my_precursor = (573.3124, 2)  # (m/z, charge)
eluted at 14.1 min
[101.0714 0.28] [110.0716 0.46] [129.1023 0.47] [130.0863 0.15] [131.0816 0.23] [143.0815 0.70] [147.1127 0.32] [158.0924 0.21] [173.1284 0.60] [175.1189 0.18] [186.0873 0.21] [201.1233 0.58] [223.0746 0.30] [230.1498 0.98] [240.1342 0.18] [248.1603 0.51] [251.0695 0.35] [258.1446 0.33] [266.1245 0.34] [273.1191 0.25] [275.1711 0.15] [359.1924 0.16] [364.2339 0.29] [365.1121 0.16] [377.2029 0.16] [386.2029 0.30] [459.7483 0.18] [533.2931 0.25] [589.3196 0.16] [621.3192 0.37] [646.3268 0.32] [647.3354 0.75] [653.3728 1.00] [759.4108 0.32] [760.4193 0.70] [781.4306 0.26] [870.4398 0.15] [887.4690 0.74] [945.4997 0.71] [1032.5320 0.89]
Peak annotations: 147.1127 is y1 +K; 248.1603 is y2 +T; 377.2029 is y3 +E; 533.2931 is y5 +GV; 647.3354 is y6 +N; 760.4193 is y7 +I; 945.4997 is y9 +GQ; 1032.5320 is y10 +S; 201.1233 is b2 +IS; 258.1446 is b3 +G; 386.2029 is b4 +Q; 129.1023 is y1-18; 130.0863 is y1-17; 359.1924 is y3-18; 240.1342 is b3-18; 173.1284 is a2; 230.1498 is a3; 158.0924 is int(GQ-28); 186.0873 is int(GQ); 273.1191 is int(SGQ); 101.0714 is Q immonium
Possible sequences:
1. ISGQINGVETK 99%
Formula: C48H84N14O18
Theoretical neutral mass: 1144.6088 Da
Share of listed intensity explained: 58%
Order not shown by the fragments: G7-V8

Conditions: Taxonomy: Legionella pneumophila. Digestion: trypsin. Fragment spectra were generated by HCD and measured on Q Exactive.